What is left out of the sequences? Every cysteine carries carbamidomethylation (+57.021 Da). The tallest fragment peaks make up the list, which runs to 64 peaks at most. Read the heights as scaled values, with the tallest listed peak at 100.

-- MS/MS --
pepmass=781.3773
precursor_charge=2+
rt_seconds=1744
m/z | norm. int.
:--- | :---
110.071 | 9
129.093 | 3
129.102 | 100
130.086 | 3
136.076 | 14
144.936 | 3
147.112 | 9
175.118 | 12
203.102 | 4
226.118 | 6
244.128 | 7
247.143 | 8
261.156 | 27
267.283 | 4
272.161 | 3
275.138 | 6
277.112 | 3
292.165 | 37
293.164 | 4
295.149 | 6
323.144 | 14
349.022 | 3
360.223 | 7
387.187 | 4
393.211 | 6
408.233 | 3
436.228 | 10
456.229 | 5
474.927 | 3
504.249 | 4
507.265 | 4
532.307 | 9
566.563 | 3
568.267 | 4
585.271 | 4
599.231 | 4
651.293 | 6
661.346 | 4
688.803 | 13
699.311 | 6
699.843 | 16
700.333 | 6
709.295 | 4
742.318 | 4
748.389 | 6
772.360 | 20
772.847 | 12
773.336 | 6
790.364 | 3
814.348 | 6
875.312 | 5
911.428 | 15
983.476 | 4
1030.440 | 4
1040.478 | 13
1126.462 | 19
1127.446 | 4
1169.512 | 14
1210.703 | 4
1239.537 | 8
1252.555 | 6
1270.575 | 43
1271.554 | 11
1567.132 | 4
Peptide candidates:
- YKTEEYSETAVNK: probable
PTMs: none | Molecular formula: C68H104N16O26 | Theoretical neutral mass: 1560.7308 Da | Mass error: +5.9 ppm | Intensity explained: 64% | Organism: Marchantia polymorpha | Precursor neutral mass: 1560.740 Da | Order not shown by the fragments: T9-A10
Marked peaks: y1-18 at 129.102; y11 at 1270.575; b2 at 292.165; y2 at 261.156; prec-18^2+ at 772.360; y12^2+ at 699.843; imm(Y) at 136.076; y10 at 1169.512; y9 at 1040.478; prec-17^2+ at 772.847; y1 at 147.112; y5 at 532.307; y2-17 at 244.128; y3 at 360.223; y7 at 748.389; b6 at 814.348; y11-18 at 1252.555; b3 at 393.211; b2-17 at 275.138; b5 at 651.293; b12-18^2+ at 699.311; y8^2+ at 456.229; y10^2+ at 585.271; b8 at 1030.440; b4-18 at 504.249; y6 at 661.346; y1-17 at 130.086; internal TAV at 272.161

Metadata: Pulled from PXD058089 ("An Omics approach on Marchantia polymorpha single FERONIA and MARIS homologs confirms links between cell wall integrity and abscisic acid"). The sample under study is from Marchantia polymorpha. Digest: trypsin. Mass spectrometer Q Exactive Plus, fragmentation HCD.